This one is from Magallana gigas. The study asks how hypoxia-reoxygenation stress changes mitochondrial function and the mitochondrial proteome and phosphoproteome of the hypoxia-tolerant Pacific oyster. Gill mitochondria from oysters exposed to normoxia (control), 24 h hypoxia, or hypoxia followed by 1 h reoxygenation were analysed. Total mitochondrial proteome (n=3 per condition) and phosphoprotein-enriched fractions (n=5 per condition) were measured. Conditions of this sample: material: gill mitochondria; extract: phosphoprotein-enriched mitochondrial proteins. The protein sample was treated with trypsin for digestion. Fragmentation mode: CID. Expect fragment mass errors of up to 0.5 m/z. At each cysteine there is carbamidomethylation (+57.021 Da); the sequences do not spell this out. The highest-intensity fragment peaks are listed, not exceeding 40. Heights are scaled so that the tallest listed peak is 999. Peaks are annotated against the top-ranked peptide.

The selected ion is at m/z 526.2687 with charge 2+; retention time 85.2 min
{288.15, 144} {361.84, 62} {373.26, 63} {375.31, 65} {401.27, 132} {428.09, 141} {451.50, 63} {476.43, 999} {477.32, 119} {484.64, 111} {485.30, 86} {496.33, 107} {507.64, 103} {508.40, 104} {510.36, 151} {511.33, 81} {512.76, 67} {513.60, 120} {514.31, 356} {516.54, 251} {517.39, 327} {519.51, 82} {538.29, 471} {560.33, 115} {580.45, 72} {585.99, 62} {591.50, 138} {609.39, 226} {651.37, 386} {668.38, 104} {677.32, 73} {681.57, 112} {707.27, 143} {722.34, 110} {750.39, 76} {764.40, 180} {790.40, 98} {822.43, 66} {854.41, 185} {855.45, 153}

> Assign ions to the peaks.
b_3 = 288.15; a_4 = 373.26; y_3 = 375.31; b_4 = 401.27; b_5-H2O = 496.33; b_5 = 514.31; parent-H2O 2+ = 517.39; y_4 = 538.29; y_5 = 651.37; b_6 = 677.32; y_6 = 764.40; b_7 = 790.40

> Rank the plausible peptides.
DGDLIYIDK
Conf.: 0.99

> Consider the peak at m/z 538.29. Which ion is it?
That's y_4 at m/z 538.29, in other words the last 4 residues (YIDK), charge 1+.